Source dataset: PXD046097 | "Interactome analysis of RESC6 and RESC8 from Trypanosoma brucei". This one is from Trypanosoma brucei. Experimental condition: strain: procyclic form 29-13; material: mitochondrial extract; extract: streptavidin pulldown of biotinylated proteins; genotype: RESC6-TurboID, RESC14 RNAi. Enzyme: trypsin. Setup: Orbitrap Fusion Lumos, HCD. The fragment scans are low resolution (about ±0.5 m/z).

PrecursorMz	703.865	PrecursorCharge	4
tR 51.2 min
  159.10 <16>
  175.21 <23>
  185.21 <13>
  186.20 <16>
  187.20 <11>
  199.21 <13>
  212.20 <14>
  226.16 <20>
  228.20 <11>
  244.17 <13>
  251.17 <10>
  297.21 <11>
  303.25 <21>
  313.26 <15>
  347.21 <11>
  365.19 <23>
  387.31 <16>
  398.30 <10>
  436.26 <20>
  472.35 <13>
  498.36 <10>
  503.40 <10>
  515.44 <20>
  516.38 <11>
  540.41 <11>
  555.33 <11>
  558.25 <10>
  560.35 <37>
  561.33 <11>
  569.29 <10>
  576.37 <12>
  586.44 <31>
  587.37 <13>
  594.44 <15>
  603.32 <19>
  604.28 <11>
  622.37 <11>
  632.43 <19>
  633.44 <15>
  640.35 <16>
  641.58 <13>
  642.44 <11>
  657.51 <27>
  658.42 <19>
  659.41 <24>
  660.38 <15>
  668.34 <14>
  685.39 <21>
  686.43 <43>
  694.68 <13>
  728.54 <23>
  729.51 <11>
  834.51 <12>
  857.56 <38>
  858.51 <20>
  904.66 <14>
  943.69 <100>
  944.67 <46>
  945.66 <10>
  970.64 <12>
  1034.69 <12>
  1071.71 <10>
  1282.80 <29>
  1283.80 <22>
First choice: ENASTGHHDAIFLHPNTIEAAAQLVR (confident, 99%)
Theoretical neutral mass: 2811.4052 Da
Matched intensity: 37%
Bonds covered: 15 of 25
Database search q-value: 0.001
Peaks accounted for: 857.56 -> y8, 560.35 -> b6, 586.44 -> y5, 1282.80 -> y12, 657.51 -> y6, 728.54 -> y7, 175.21 -> y1, 1283.80 -> y12 iso1, 858.51 -> y8 iso1, 515.44 -> y4, 226.16 -> b2-H2O, 387.31 -> y3, 587.37 -> y5 iso1, 244.17 -> b2, 970.64 -> y9, 834.51 -> b8, 561.33 -> b6 iso1, 622.37 -> y17^3, 297.21 -> b3-H2O, 729.51 -> y7 iso1, 498.36 -> y4-NH3, 1071.71 -> y10, 503.40 -> b5